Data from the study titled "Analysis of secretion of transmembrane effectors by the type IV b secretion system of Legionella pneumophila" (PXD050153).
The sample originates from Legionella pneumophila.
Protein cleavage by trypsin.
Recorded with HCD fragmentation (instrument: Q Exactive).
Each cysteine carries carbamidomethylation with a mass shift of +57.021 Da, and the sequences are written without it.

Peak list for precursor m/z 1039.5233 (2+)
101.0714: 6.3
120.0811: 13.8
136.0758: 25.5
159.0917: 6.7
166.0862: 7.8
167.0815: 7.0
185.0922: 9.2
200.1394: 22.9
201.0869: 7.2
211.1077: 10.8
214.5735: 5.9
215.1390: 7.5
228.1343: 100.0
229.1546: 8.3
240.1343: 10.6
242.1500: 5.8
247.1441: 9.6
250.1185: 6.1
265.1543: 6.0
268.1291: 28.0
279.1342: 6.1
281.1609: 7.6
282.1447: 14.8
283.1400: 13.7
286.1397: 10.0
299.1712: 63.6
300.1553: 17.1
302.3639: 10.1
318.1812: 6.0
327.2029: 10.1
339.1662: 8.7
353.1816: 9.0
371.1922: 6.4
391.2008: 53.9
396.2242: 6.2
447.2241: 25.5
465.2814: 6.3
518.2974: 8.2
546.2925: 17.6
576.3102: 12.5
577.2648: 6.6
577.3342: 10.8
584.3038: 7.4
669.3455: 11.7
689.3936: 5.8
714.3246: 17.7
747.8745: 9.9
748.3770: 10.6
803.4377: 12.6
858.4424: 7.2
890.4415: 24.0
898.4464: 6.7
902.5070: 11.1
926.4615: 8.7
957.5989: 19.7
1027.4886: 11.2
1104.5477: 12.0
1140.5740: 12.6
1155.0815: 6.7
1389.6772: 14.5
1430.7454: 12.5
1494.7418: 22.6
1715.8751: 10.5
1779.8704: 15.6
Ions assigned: 391.2008 = y3 +PM(ox)K, 577.2648 = y5 +AD, 714.3246 = y6 +H, 898.4464 = y8 +AI, 1027.4886 = y9 +E, 1140.5740 = y10 +L, 1494.7418 = y13 +PAW, 747.8745 = y13²⁺, 1779.8704 = y16 +PST, 890.4415 = y16²⁺, 228.1343 = b2 +NL, 299.1712 = b3 +A, 396.2242 = b4 +P, 584.3038 = b6 +ST, 327.2029 = y3-CH4SO, 1430.7454 = y13-CH4SO, 1715.8751 = y16-CH4SO, 858.4424 = y16-CH4SO²⁺, 211.1077 = b2-NH3, 281.1609 = b3-H2O, 282.1447 = b3-NH3, 200.1394 = a2, 167.0815 = internal-PS-H2O, 185.0922 = internal-PS, 201.0869 = internal-EA, 268.1291 = internal-PST-H2O, 286.1397 = internal-PST, 159.0917 = imm(W), 748.3770 = y13²⁺ isotope
Top hit: NLAPSTPAWLEAIHADPM(ox)K [secure]
Modified residues: oxidation on M18 | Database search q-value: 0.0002 | Organism: Legionella pneumophila | Neutral mass: 2077.032 Da